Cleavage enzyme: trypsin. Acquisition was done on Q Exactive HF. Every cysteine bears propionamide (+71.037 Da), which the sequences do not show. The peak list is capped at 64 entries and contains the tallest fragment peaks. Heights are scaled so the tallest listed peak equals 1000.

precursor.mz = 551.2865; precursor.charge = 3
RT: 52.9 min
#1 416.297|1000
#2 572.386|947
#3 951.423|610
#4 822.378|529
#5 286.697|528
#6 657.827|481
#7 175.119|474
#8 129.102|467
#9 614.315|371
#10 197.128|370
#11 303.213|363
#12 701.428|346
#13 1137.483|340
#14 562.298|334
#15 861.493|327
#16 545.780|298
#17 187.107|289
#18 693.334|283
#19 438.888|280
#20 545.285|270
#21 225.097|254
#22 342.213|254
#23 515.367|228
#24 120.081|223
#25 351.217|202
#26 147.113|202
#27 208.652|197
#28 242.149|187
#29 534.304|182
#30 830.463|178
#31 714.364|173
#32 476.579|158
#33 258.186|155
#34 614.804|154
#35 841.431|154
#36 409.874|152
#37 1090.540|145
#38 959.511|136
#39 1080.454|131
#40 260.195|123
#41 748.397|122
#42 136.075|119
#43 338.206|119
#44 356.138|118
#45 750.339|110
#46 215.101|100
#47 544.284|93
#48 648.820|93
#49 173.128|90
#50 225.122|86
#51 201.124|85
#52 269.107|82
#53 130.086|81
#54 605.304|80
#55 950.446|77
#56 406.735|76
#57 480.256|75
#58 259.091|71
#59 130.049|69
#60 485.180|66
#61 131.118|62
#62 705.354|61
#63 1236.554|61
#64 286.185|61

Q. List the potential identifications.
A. {"[Gln->pyro-Glu]-QLLSHMEEEGVIKR": "99%"}

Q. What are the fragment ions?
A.
y3: 416.297
y5: 572.386
b8: 951.423
b7: 822.378
y5 2+: 286.697
y11 2+: 657.827
y1: 175.119
y10 2+: 614.315
a2: 197.128
y2: 303.213
y6: 701.428
b10: 1137.483
b5: 562.298
y9 2+: 545.780
b6: 693.334
y11 3+: 438.888
prec-H2O 3+: 545.285
internal-SH: 225.097
y6-H2O 2+: 342.213
y4: 515.367
y6 2+: 351.217
y3 2+: 208.652
a5: 534.304
y7: 830.463
y12 2+: 714.364
y12 3+: 476.579
y4 2+: 258.186
y9: 1090.540
y8: 959.511
b9: 1080.454
b3: 338.206
internal-SHM: 356.138
b5-H2O: 544.284
y11-H2O 2+: 648.820
internal-LS-CO: 173.128
b2: 225.122
internal-LS: 201.124
internal-HM: 269.107
y10-H2O 2+: 605.304
y7-H2O 2+: 406.735
y8 2+: 480.256
internal-EE: 259.091
internal-SHME: 485.180
y12-H2O 2+: 705.354
b11: 1236.554
y2-NH3: 286.185